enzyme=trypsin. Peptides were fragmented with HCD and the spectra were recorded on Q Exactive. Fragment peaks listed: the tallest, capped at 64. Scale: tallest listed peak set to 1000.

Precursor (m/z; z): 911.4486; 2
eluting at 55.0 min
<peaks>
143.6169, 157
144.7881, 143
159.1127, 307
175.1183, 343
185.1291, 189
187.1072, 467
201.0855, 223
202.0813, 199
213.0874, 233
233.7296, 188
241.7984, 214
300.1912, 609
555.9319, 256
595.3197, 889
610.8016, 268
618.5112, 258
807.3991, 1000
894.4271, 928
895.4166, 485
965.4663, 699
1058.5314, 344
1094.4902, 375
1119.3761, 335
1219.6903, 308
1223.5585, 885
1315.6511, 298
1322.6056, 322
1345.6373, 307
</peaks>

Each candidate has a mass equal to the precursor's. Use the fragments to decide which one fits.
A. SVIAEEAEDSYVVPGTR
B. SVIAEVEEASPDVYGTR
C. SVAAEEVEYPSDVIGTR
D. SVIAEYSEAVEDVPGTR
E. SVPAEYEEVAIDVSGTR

(B)

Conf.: 0.99
Matched peaks:
y1	175.1183
y5	595.3197
y7	807.3991
y8	894.4271
y9	965.4663
y11	1223.5585
y12	1322.6056
b2	187.1072
b3	300.1912
a2	159.1127
int IA	185.1291
int AE	201.0855
int PD	213.0874